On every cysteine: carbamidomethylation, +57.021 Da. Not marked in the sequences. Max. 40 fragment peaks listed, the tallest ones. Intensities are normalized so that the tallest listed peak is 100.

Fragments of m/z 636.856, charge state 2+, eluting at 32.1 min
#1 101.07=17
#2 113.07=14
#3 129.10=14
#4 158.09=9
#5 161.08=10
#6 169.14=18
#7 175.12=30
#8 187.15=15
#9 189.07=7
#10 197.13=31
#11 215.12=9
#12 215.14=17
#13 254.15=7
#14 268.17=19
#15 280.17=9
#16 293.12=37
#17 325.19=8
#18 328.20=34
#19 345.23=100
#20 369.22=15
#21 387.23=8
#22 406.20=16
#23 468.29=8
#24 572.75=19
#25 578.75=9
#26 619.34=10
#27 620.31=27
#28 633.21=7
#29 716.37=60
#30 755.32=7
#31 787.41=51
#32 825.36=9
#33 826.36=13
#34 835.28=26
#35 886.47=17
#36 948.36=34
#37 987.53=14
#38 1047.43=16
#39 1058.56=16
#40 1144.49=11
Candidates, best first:
1. LTATVAPANATDK, 90%
Elemental formula: C54H93N15O20 | Matched intensity: 36% | Backbone bonds with an ion: 5 of 12 | Organism: Brochothrix thermosphacta | Residues whose order the peaks leave open: L1-T2, P7-K13
Fragment matches: 129.10 (y1-H2O+) | 187.15 (a2+) | 197.13 (b2-H2O+) | 215.14 (b2+) | 268.17 (b3-H2O+) | 369.22 (b4-H2O+) | 387.23 (b4+) | 468.29 (b5-H2O+) | 716.37 (y7+) | 787.41 (y8+) | 886.47 (y9+) | 987.53 (y10+) | 1058.56 (y11+)

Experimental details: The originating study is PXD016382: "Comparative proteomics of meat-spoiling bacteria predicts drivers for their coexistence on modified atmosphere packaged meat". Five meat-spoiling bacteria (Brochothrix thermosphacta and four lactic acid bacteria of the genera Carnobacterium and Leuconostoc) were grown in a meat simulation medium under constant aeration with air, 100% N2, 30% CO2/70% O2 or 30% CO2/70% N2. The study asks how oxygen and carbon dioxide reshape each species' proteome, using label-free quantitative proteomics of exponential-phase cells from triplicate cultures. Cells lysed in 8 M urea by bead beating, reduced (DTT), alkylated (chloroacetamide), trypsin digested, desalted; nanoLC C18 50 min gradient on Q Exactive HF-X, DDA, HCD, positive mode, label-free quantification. Sample conditions: material: bacterial cells; medium: meat simulation medium; time: exponential growth phase. The digest was prepared with trypsin. MS instrument: Q Exactive HF-X | fragmentation: HCD.